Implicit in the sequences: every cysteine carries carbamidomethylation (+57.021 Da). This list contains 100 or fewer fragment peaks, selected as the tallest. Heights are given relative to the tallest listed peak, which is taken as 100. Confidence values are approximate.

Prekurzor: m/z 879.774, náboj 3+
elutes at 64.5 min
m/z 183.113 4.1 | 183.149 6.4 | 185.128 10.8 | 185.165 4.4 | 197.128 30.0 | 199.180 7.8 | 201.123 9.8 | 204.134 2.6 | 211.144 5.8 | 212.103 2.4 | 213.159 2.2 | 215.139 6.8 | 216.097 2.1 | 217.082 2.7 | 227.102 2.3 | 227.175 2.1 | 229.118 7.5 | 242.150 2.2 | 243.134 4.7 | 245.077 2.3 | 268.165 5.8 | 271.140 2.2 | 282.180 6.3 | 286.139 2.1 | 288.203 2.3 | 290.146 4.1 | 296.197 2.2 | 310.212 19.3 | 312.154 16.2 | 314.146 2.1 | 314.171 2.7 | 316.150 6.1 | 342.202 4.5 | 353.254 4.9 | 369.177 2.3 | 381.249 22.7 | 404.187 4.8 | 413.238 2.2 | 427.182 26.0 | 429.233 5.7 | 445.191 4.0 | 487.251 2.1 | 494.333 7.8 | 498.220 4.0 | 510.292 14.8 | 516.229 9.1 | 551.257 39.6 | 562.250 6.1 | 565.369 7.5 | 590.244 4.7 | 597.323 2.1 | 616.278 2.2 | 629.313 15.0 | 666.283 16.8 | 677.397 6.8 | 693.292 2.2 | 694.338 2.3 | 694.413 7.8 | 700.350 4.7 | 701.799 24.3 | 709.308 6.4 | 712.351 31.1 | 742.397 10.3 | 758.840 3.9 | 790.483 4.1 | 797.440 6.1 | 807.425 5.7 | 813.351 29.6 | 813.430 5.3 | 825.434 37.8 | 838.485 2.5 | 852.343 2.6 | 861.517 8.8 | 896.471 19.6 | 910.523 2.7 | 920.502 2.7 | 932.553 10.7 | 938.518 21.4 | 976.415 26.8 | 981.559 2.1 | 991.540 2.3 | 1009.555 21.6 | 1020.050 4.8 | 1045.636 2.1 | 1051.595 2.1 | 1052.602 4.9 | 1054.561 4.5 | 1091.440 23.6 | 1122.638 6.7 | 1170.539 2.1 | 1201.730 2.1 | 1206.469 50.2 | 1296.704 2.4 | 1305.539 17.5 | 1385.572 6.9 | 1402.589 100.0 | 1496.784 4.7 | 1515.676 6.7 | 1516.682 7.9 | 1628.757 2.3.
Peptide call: ALPVLAESDLIIPVDDYFDFNDR
Probability: 99%
PTMs: none; Intensity explained: 70%; Bond coverage: 19 of 22; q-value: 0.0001; Organism: Acetivibrio thermocellus; Measured neutral mass: 2636.300 Da; Residues the ladder does not order: A1-L2, S8-D9, D22-R23
Identified fragments:
| m/z | ion |
|---|---|
| 183.15 | LP-CO internal |
| 185.13 | b2 |
| 185.17 | VL-CO internal |
| 197.13 | PV internal |
| 199.18 | LI-CO internal |
| 201.12 | DL-CO internal |
| 211.14 | LP internal |
| 213.16 | VL internal |
| 217.08 | ES internal |
| 227.18 | LI internal |
| 229.12 | DL internal |
| 282.18 | b3 |
| 290.15 | y2 |
| 310.21 | LPV internal |
| 312.15 | PVD internal |
| 314.17 | LAE internal |
| 316.15 | SDL internal |
| 342.20 | DLI internal |
| 353.25 | a4 |
| 381.25 | b4 |
| 404.19 | y3 |
| 413.24 | VLAE internal |
| 427.18 | PVDD internal |
| 429.23 | SDLI internal |
| 445.19 | ESDL internal |
| 494.33 | b5 |
| 510.29 | PVLAE internal |
| 551.26 | y4 |
| 565.37 | b6 |
| 590.24 | PVDDY internal |
| 597.32 | PVLAES internal |
| 666.28 | y5 |
| 693.29 | y11-NH3^2 |
| 694.41 | b7 |
| 701.80 | y11^2 |
| 813.35 | y6 |
| 896.47 | b9 |
| 976.42 | y7 |
| 981.56 | a10 |
| 991.54 | b10-H2O |
| 1009.56 | b10 |
| 1091.44 | y8 |
| 1122.64 | b11 |
| 1206.47 | y9 |
| 1305.54 | y10 |
| 1385.57 | y11-NH3 |
| 1402.59 | y11 |
| 1515.68 | y12 |
| 1516.68 | y12+i |
| 1628.76 | y13 |

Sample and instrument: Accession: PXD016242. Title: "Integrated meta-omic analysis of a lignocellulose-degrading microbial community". Sample details: organism: SEM1b microbial consortium (Ruminiclostridium thermocellum, Coprothermobacter proteolyticus, Methanothermobacter thermautotrophicus and others); material: cells from culture; medium: spruce cellulose medium; time: 18 h. Digestion of the proteins employed trypsin. The fragmentation method was HCD, and the measurements were made on Q Exactive.